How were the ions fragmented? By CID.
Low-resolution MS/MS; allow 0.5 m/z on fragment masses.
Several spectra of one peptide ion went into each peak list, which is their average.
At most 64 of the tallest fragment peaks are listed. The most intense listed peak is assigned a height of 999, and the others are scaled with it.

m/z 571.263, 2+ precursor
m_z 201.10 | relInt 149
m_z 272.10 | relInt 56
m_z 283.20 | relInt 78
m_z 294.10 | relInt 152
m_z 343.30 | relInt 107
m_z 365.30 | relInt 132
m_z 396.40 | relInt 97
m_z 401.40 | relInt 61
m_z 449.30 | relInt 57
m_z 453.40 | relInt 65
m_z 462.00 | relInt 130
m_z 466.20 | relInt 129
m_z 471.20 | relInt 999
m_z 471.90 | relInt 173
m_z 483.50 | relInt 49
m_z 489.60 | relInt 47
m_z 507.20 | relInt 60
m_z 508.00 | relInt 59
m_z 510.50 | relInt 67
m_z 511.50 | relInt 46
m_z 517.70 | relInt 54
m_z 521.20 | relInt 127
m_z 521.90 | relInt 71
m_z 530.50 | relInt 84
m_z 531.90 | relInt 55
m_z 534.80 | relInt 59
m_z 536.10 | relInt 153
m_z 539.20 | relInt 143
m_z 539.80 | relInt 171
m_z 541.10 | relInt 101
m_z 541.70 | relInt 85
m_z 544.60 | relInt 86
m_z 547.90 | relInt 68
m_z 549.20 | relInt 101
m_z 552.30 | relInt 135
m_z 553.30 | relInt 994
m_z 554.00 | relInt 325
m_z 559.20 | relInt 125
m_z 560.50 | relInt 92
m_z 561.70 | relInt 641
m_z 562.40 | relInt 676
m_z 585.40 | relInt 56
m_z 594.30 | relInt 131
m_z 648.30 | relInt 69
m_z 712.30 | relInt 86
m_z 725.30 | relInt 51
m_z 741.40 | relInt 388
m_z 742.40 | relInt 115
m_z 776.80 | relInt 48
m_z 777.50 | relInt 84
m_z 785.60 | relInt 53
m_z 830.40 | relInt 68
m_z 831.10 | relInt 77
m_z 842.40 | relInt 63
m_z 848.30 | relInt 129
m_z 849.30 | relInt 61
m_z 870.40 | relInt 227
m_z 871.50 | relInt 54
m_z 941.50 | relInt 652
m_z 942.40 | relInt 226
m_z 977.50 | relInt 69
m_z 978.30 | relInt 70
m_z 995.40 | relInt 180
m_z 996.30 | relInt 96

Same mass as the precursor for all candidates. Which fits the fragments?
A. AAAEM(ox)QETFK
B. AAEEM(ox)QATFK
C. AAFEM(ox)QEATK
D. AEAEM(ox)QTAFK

AEAEM(ox)QTAFK (D). The matched b and y ions number 5 for A, 11 for B, 2 for C and 16 for D.

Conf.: almost certain
Fragment ions: b2 = 201.10 | b3 = 272.10 | y2 = 294.10 | y3 = 365.30 | y4-NH3 = 449.30 | y4 = 466.20 | y8²⁺ = 471.20 | precursor-H2O²⁺ = 562.40 | y5 = 594.30 | a6 = 648.30 | y6 = 741.40 | y6+i = 742.40 | b8-H2O = 830.40 | b8 = 848.30 | b8+i = 849.30 | y7 = 870.40 | y7+i = 871.50 | y8 = 941.50 | y8+i = 942.40 | b9-H2O = 977.50 | b9-NH3 = 978.30 | b9 = 995.40 | b9+i = 996.30